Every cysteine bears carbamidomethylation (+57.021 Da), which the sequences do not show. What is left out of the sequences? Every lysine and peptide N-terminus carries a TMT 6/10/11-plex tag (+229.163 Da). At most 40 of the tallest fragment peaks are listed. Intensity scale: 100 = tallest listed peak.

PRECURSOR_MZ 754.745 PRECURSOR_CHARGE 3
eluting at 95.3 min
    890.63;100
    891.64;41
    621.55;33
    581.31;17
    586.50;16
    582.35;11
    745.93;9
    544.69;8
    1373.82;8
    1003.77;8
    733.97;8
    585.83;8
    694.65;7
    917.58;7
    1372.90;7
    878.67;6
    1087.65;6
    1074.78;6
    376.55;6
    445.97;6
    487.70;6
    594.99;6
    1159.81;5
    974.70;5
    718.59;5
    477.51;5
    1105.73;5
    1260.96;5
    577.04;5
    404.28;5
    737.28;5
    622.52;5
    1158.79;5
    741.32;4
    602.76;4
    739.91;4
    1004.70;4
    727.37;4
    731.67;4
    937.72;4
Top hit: VNCEGQGLTALPVIPAHTR (prob. 99%)
PTMs: only the fixed ones; Formula: C95[13C]4H165N28[15N]O29S; Explained intensity: 65%; Residues whose order the peaks leave open: V1-Q6, P12-V13, P15-R19
Ions assigned:
m/z 445.97: y8(2+)
m/z 544.69: b8(2+)
m/z 581.31: y5
m/z 594.99: b9(2+)
m/z 621.55: b10-H2O(2+)
m/z 694.65: y6
m/z 890.63: y8
m/z 891.64: y8 isotope
m/z 917.58: b6
m/z 974.70: b7
m/z 1003.77: y9
m/z 1004.70: y9 isotope
m/z 1074.78: y10
m/z 1087.65: b8
m/z 1158.79: y11-NH3
m/z 1372.90: b11

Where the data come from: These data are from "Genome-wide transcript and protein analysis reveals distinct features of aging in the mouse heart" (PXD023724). Sample species: Mus musculus. Whole hearts lysed in SDS buffer, reduced/alkylated, methanol/chloroform precipitated, Lys-C/trypsin digested, TMT 10-plex labelled, basic reversed-phase fractionated into 24 fractions, LC-MS/MS on Orbitrap Fusion. The sample: strain: Diversity Outbred; material: heart; mixed in run: 10 mice of ages 6, 12 and 18 months, both sexes. Digestion: trypsin. Note that the data were acquired on Orbitrap Fusion with CID fragmentation. Expect fragment mass errors of up to 0.5 m/z.